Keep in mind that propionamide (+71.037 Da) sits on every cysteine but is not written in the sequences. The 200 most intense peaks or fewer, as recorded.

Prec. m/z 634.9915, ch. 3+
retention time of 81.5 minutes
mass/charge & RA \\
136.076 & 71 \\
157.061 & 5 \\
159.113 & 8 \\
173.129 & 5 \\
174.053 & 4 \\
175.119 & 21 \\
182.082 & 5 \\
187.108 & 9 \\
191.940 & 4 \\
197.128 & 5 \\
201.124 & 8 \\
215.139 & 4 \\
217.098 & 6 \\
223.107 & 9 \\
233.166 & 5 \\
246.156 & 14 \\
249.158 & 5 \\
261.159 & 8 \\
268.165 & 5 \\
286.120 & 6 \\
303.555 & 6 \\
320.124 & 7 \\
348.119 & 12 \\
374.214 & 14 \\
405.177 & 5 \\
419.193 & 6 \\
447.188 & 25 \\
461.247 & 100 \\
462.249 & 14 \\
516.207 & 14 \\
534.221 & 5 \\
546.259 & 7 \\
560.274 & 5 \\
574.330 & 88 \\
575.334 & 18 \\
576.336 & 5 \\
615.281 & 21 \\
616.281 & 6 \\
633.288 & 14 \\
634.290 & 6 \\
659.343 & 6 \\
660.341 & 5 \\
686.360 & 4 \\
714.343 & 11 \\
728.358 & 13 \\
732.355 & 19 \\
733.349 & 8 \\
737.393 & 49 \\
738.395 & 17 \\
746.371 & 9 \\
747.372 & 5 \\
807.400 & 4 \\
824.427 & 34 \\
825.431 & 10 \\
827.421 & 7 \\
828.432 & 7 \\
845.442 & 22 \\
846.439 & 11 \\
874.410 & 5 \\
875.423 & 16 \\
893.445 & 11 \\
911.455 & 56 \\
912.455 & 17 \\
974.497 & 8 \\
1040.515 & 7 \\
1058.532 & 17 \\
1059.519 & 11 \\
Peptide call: VSVW(diox)EVLFSSYLSQAR
Assignment confidence: 0.85
Molecular formula: C87H131N21O27; Monoisotopic mass: 1901.9523 Da; Mass error: +0.2 ppm; Backbone bonds with an ion: 12 of 15; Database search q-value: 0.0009; Protein's organism: Bos taurus; Observed mass: 1901.953 Da; Order not fixed by the main ion series: V1-S2, V3-E5
Interpreted peaks: y1 = 175.119; y2 = 246.156; y3 = 374.214; y4 = 461.247; y5 = 574.330; y6 = 737.393; y7 = 824.427; y8 = 911.455; y9 = 1058.532; b2 = 187.108; b5 = 633.288; b6 = 732.355; b7 = 845.442; y7-17 = 807.400; y8-18 = 893.445; y9-18 = 1040.515; b3-18 = 268.165; b5-18 = 615.281; b6-18 = 714.343; b7-18 = 827.421; b8-18 = 974.497; a2 = 159.113; int. LS-28 = 173.129; int. LS = 201.124; int. LF-28 = 233.166; int. LF = 261.159; int. W(diox)E-28 = 320.124; int. W(diox)E = 348.119; int. SVW(diox) = 405.177; int. VW(diox)E = 447.188; int. SVW(diox)E = 534.221; int. VW(diox)EV = 546.259; int. W(diox)EVL = 560.274; imm. Y = 136.076; y4 iso1 = 462.249; y5 iso1 = 575.334; y5 iso2 = 576.336; b5-18 iso1 = 616.281; b5 iso1 = 634.290; y6 iso1 = 738.395; y7 iso1 = 825.431; b7 iso1 = 846.439; y8 iso1 = 912.455

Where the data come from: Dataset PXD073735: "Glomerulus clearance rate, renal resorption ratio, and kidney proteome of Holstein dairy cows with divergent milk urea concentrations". The origin of the sample is Bos taurus. Conditions of this sample: strain: German Holstein; material: kidney cortex and medulla; medium: total mixed ration, 15% crude protein. Protease used: trypsin. Data acquired on Q Exactive HF.